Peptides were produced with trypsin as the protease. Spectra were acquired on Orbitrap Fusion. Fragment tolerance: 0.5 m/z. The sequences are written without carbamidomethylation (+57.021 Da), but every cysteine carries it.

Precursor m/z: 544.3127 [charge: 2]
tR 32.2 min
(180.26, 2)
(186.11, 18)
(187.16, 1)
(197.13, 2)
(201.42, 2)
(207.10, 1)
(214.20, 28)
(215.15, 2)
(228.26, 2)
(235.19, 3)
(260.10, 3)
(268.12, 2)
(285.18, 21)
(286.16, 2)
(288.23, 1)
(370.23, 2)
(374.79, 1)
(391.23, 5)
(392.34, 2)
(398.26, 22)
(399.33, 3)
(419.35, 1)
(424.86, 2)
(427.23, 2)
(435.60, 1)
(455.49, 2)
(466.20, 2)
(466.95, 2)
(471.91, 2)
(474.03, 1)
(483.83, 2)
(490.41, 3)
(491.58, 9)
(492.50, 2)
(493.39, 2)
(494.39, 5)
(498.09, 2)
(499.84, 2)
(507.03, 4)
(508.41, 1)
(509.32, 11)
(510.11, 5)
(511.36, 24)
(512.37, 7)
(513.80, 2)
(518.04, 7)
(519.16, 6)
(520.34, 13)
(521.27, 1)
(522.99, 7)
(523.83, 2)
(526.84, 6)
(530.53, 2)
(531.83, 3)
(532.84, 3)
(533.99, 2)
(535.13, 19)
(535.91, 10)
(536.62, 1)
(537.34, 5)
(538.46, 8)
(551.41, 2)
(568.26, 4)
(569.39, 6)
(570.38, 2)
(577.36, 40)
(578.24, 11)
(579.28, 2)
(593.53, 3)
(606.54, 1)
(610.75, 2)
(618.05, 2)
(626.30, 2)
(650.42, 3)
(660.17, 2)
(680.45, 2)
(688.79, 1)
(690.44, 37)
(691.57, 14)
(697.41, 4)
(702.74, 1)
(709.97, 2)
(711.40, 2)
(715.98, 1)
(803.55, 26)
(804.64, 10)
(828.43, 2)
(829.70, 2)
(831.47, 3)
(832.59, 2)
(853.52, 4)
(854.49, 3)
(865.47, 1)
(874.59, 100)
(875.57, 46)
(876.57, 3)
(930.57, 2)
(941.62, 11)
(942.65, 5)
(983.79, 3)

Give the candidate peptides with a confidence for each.
1. NVALIGEMLK (prob. 99%)

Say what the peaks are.
a2+ at 186.11, b2-NH3+ at 197.13, b2+ at 214.20, b3+ at 285.18, y3+ at 391.23, y3+ isotope at 392.34, b4+ at 398.26, b4+ isotope at 399.33, b5-NH3+ at 494.39, b5+ at 511.36, b5+ isotope at 512.37, y4+ at 520.34, y4+ isotope at 521.27, precursor-H2O++ at 535.13, b6-NH3+ at 551.41, y5+ at 577.36, y5+ isotope at 578.24, b7-NH3+ at 680.45, y6+ at 690.44, y6+ isotope at 691.57, b7+ at 697.41, y7+ at 803.55, y7+ isotope at 804.64, b8+ at 828.43, y8+ at 874.59, y8+ isotope at 875.57, b9+ at 941.62, b9+ isotope at 942.65

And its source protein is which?
DegV family protein (PTZ04_10430, A0ABT5UNZ7), residues 180 to 189 (shared; other genes: 2).

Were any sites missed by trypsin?
There are none.

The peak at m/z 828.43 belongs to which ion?
m/z 828.43 = b8+; the first 8 residues (NVALIGEM), charge 1+.

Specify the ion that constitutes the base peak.
The peak at m/z 874.59 belongs to y8+, i.e. the last 8 residues (ALIGEMLK), charge 1+.